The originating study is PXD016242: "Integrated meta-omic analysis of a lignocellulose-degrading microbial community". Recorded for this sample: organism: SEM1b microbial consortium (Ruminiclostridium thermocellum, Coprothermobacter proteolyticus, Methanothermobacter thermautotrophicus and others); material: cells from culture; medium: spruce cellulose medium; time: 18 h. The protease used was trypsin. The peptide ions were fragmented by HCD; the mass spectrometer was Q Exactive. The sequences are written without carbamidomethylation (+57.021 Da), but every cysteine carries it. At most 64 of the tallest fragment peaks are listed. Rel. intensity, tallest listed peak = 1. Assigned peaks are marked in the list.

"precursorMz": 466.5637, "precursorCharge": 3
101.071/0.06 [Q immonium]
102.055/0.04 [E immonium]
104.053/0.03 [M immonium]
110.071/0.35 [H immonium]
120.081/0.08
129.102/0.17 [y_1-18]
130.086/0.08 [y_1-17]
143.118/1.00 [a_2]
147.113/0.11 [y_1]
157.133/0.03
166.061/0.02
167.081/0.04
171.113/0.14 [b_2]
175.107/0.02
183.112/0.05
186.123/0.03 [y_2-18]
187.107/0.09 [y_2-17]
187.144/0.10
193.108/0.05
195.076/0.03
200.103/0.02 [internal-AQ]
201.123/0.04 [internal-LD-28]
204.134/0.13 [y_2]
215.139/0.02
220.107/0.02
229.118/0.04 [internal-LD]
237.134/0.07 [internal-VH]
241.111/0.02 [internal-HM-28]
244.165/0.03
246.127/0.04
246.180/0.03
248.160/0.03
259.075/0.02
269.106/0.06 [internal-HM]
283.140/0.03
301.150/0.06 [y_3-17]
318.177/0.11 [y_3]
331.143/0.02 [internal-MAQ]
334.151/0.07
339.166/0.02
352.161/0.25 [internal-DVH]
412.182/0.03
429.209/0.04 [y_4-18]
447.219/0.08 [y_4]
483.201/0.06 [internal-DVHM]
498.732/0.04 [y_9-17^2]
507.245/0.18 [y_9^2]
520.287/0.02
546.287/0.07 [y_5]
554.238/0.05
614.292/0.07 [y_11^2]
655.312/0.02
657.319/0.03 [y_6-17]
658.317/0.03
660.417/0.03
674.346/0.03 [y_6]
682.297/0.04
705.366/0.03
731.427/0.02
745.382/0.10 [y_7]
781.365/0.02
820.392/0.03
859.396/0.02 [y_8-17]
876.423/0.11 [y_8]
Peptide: GLDVHMAQVENGK
Assignment confidence: 0.90
Mods: none | Share of listed intensity explained: 78% | Organism: Methanothermobacter thermautotrophicus | Precursor neutral mass: 1396.669 Da | Order not fixed by the main ion series: G1-L2, D3-V4